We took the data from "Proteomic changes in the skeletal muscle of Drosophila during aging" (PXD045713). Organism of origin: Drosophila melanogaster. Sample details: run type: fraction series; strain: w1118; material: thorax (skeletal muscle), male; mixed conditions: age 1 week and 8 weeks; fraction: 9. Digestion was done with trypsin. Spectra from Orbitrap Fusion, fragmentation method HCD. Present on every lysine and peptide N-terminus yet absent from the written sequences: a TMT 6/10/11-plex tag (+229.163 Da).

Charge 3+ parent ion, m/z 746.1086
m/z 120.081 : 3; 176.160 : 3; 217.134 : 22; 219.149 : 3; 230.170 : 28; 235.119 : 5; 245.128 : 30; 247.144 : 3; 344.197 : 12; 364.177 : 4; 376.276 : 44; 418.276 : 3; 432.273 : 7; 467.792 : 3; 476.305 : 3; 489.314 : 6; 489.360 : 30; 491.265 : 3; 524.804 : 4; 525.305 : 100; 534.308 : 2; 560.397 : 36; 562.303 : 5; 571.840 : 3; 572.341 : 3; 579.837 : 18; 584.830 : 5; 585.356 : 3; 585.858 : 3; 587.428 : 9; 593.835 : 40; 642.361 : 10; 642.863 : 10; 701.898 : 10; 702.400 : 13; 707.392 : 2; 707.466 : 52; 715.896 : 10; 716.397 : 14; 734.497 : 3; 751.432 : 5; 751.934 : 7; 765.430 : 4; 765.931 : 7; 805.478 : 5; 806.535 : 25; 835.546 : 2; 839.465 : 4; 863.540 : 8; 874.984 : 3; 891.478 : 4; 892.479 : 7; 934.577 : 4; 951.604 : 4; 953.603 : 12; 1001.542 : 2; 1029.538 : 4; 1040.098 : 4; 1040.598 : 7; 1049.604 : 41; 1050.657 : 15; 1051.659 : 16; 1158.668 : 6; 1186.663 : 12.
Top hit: KFEADHPFVFAIK (prob. 0.99)
Error: +0.7 ppm
Organism: Drosophila melanogaster
Fragment assignments:
imm. F: 120.081
internal PF-CO: 217.134
internal FV-CO: 219.149
intact tag: 230.170
internal HP: 235.119
internal PF: 245.128
internal FV: 247.144
internal PFV: 344.197
y1: 376.276
b3++: 432.273
b4++: 467.792
y2: 489.360
internal PFVF: 491.265
b5++: 525.305
y3: 560.397
internal PFVFA: 562.303
b6-H2O++: 584.830
b1: 587.428
b6++: 593.835
b7++: 642.361
y9-H2O++: 642.863
y4: 707.466
b8++: 715.896
b8++ 13C: 716.397
b2: 734.497
b9++: 765.430
b9++ 13C: 765.931
y5: 806.535
a3: 835.546
b3: 863.540
b4: 934.577
y6: 953.603
b5: 1049.604
y7: 1050.657
y7 13C: 1051.659
a6: 1158.668
b6: 1186.663